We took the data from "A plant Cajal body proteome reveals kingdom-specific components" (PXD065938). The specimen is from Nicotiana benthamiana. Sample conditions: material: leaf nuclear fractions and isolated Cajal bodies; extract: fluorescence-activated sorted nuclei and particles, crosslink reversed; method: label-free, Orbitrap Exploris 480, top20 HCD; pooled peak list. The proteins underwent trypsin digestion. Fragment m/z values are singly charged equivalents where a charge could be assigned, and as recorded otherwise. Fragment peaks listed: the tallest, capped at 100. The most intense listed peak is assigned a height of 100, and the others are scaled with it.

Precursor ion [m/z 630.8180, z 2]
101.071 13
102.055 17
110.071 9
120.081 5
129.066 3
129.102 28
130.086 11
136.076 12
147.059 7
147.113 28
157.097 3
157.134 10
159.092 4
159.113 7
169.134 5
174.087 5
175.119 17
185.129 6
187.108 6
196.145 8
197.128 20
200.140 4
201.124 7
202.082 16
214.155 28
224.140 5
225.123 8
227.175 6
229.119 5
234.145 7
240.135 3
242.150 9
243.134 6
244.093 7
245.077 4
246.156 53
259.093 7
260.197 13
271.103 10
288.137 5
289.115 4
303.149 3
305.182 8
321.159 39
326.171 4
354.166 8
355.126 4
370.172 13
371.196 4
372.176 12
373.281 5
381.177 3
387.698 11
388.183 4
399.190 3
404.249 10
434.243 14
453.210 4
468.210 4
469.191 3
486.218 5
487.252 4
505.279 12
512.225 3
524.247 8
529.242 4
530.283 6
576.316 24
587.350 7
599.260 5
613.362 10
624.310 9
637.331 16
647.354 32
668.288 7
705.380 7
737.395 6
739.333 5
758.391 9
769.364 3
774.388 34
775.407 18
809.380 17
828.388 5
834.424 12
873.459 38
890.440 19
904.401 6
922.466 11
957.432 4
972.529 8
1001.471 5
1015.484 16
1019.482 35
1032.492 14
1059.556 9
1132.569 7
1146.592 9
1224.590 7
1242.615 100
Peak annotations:
| m/z | ion |
|---|---|
| 246.156 | y2 |
| 873.459 | y7 |
| 774.388 | y6 |
| 175.119 | y1 |
| 1015.484 | b9 |
| 637.331 | y5 |
| 202.082 | b2 |
| 370.172 | b4-H2O |
| 136.076 | imm. Y |
| 387.698 | y6(2+) |
| 271.103 | b3-H2O |
| 110.071 | imm. H |
| 1059.556 | y9 |
| 1146.592 | y10 |
| 624.310 | b6 |
| 524.247 | y4 |
| 972.529 | y8 |
| 737.395 | b7 |
| 530.283 | y9(2+) |
| 174.087 | a2 |
| 529.242 | int. HIYD |
| 289.115 | b3 |
| 388.183 | b4 |
| 487.252 | b5 |
Shortlist:
#1 NSSVVHIYDAR (99%)
Modified residues: none
Elemental formula: C54H85N17O18
Error: -3.5 ppm
Cleavages seen: 9 of 10
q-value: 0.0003
Observed mass: 1259.621 Da